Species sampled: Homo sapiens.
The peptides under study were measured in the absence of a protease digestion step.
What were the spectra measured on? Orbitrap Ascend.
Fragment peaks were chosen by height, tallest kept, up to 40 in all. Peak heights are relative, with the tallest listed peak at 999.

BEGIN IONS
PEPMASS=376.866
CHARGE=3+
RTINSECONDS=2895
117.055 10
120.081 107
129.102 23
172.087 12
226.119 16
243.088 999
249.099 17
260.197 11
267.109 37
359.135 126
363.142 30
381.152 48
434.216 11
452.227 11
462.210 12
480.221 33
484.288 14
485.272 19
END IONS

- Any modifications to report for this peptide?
  No reportable modification.

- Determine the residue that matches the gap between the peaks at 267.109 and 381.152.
  Gap: 114.043 | Match: asparagine (N) | Residue mass: 114.043

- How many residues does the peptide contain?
  Residue count: 9.

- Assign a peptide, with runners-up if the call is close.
  EHNVFQNKI (near certain, 99%)

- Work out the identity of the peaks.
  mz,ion
120.08,immonium F
249.10,b2-H2O
260.20,y2
267.11,b2
363.14,b3-H2O
381.15,b3
452.23,a4
462.21,b4-H2O
480.22,b4
484.29,y4-H2O
485.27,y4-NH3

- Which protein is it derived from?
  Kinectin (KTN1, Q86UP2), residues 386 to 394.

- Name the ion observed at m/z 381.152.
  Ion b3 is the peak at m/z 381.152: the first 3 residues (EHN), charge 1+.

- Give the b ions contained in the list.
  b2, b3 and b4.